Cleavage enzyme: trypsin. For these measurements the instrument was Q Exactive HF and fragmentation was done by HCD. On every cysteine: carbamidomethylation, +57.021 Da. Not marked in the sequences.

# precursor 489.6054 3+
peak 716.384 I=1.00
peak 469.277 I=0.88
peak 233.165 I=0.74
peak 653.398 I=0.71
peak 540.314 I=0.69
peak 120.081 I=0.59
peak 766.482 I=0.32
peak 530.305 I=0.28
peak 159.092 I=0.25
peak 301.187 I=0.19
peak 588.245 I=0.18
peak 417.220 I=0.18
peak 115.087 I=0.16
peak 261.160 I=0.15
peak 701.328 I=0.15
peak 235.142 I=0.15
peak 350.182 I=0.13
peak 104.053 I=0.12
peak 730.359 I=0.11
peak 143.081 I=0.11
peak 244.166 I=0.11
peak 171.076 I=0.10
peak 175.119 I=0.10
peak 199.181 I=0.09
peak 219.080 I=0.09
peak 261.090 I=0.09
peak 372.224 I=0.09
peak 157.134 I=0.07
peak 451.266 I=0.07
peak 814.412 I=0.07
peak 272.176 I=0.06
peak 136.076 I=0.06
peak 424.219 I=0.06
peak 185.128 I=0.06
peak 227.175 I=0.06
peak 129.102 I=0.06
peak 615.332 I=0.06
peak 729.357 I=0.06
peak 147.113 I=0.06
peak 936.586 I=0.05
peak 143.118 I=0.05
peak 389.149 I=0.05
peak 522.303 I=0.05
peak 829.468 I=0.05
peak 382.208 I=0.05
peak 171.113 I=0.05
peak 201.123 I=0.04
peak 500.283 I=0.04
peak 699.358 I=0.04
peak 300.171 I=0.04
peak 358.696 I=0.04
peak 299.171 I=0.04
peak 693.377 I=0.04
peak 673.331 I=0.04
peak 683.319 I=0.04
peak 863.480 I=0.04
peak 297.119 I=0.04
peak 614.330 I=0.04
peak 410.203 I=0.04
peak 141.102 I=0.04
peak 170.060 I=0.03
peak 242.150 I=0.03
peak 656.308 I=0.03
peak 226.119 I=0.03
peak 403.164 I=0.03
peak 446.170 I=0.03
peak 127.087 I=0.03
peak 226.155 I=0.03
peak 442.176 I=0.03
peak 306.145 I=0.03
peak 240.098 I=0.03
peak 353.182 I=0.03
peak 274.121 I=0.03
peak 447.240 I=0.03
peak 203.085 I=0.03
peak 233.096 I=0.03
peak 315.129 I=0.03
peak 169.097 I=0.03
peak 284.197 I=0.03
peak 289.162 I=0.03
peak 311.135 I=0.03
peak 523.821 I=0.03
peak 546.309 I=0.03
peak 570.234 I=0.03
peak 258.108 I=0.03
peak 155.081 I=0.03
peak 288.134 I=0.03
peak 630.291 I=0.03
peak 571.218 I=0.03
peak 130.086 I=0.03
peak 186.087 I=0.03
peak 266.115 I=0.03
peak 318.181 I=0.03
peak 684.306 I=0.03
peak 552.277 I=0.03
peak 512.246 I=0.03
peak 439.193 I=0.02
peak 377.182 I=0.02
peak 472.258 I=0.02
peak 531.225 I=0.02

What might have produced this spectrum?
* AAMEQGLLLAPAGPK - very strong, 99%

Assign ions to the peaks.
469.277: y5, 653.398: y7, 540.314: y6, 766.482: y8, 301.187: y3, 588.245: b6, 115.087: a2, 701.328: b7, 235.142: y5²⁺, 104.053: imm(M), 143.081: b2, 244.166: y2, 199.181: internal LL-CO, 261.090: internal ME, 372.224: y4, 157.134: internal LA-CO, 814.412: b8, 185.128: internal LA, 227.175: internal LL, 129.102: y1-H2O, 147.113: y1, 936.586: y10, 143.118: internal GL-CO, 389.149: internal MEQ, 171.113: internal GL, 299.171: internal QGL, 673.331: a7, 683.319: b7-H2O, 297.119: internal EQG-H2O, 141.102: internal AP-CO, 226.119: internal PAG, 403.164: b4, 446.170: internal MEQG, 127.087: internal GP-CO, 226.155: y2-H2O, 240.098: internal EQ-H2O, 274.121: b3, 203.085: internal AM, 233.096: internal ME-CO, 315.129: internal EQG, 169.097: internal AP, 284.197: internal GLL, 570.234: b6-H2O, 258.108: internal EQ, 155.081: internal GP, 571.218: b6-NH3, 130.086: y1-NH3, 186.087: internal QG, 684.306: b7-NH3, 531.225: b5

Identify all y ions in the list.
y1, y2, y3, y4, y5, y6, y7, y8 and y10.

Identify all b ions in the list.
b2, b3, b4, b5, b6, b7 and b8.

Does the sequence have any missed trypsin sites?
No missed cleavages.